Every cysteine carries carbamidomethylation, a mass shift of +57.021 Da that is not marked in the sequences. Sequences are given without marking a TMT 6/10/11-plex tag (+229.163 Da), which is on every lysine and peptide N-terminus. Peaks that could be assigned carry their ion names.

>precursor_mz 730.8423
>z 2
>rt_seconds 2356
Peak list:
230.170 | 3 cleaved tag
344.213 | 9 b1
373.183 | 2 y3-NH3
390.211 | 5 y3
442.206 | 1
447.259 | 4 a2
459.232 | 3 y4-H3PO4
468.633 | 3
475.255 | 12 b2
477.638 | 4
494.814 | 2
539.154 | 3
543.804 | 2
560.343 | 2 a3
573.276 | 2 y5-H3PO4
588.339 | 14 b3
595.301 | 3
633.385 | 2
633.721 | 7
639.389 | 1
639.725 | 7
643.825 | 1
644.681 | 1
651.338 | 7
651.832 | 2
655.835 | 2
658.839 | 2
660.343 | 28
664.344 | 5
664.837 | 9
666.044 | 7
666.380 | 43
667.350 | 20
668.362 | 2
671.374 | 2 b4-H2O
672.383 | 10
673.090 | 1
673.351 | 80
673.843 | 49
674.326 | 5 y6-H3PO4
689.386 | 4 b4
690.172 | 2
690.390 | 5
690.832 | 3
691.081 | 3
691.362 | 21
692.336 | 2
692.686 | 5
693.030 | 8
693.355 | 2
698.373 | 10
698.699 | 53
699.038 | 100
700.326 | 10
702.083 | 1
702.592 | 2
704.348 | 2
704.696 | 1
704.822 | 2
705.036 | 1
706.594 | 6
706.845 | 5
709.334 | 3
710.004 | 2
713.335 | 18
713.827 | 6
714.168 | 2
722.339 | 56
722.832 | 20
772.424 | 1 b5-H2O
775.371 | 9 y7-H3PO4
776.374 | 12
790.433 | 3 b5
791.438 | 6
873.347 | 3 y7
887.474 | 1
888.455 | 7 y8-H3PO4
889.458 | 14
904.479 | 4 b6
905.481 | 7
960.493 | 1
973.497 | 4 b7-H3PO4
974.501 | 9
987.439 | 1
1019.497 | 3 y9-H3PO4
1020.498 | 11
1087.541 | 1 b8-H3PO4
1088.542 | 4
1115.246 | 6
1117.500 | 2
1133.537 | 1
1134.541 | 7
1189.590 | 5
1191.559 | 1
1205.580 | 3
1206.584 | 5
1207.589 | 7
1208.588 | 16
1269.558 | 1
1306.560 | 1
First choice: NMITTNS(ph)NTR
Confidence in the match: 99%
Modified residues: phosphorylation on S7
Precursor mass error: +0.5 ppm
Source protein: K Homology domain-containing protein (PF3D7_1359600, A0A5K1K8U0)
Measured neutral mass: 1459.670 Da
Residues whose order the peaks leave open: N8-R10

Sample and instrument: This one is from Plasmodium falciparum 3D7. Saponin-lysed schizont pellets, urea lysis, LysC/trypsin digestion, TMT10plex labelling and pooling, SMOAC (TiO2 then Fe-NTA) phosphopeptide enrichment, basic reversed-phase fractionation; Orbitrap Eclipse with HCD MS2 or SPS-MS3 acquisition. Conditions of this sample: strain: 3D7 DiCre PP7-HA:loxP; material: schizonts (saponin-lysed parasite pellet); medium: RPMI 1640 with Albumax II in human erythrocytes; extract: SMOAC phosphopeptide enrichment, basic reversed-phase fractionation; tmt channels: vehicle (DMSO) vs rapamycin-induced PP7 disruption, 5 each; fraction: fraction 4. Proteins were proteolysed with trypsin. Fragmentation: CID; instrument: Orbitrap Eclipse.